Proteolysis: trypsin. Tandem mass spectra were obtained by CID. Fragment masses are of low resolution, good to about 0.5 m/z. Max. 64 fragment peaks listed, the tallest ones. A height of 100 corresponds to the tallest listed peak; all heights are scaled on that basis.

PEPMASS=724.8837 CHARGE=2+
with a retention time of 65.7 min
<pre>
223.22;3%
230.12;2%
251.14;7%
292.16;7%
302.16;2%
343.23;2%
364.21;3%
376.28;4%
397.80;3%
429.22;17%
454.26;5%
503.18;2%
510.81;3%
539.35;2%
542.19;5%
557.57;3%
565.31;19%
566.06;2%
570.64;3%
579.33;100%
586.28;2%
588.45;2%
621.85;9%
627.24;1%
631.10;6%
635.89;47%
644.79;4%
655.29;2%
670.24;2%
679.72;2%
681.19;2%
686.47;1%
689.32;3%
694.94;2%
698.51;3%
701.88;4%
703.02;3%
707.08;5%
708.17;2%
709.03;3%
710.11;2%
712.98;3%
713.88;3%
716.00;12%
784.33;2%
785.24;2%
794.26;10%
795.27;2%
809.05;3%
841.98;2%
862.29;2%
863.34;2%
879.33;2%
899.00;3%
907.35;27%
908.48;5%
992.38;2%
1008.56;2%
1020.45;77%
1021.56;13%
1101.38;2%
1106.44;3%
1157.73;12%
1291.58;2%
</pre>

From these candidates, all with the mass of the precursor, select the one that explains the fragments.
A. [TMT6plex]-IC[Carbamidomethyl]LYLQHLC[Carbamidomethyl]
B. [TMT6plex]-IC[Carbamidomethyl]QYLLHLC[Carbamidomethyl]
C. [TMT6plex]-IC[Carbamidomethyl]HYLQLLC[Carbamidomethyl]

Option B, [TMT6plex]-IC[Carbamidomethyl]QYLLHLC[Carbamidomethyl].

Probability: 0.99
Marked peaks:
| m/z | ion |
|---|---|
| 292.16 | y2 |
| 429.22 | y3 |
| 503.18 | b2 |
| 542.19 | y4 |
| 579.33 | b7++ |
| 631.10 | b3 |
| 635.89 | b8++ |
| 655.29 | y5 |
| 716.00 | p-H2O++ |
| 794.26 | b4 |
| 795.27 | b4 isotope |
| 907.35 | b5 |
| 908.48 | b5 isotope |
| 1020.45 | b6 |
| 1021.56 | b6 isotope |
| 1106.44 | y8 |
| 1157.73 | b7 |